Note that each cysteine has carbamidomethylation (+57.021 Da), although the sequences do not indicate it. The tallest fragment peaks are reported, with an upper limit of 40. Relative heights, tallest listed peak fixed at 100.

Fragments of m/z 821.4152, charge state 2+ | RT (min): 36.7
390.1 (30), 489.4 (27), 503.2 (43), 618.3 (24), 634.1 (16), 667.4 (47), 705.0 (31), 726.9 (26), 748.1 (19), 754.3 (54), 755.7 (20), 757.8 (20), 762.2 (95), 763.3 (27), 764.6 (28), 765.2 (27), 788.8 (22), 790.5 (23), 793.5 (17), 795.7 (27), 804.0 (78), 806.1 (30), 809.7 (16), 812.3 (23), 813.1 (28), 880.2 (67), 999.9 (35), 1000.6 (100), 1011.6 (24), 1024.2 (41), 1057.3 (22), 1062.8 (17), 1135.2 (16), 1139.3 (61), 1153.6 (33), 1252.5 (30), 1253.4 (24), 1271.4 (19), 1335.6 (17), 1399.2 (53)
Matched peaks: 503.2 y4+ | 762.2 y6+ +MK | 1024.2 y8+ +FD | 1153.6 y9+ +E | 1252.5 y10+ +V | 1399.2 y11+ +F | 764.6 y12++ +K | 390.1 b3+ +NKF | 618.3 b5+ +VE | 765.2 b6+ +F | 880.2 b7+ +D | 1139.3 b9+ +MK | 1335.6 b11+ +PV | 748.1 b6-NH3+ or b12++ | 812.3 precursor-H2O++ | 813.1 precursor-NH3++ | 763.3 y6+ isotope | 1253.4 y10+ isotope
Best candidate: NKFVEFDMKPVCK, probability 99%
Theoretical neutral mass: 1640.8055 Da; Error: +6.3 ppm; Backbone bonds with an ion: 9 of 12; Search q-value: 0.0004

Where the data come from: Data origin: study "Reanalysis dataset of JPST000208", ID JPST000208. organism=Homo sapiens. Sample conditions: material: cultured cells; health: colorectal cancer; mixed cell lines: SW480 (non-metastatic) and SW620 (metastatic). Proteolysis: trypsin. The measurements were made on LTQ Orbitrap Velos. Fragment m/z values are accurate only to about 0.5.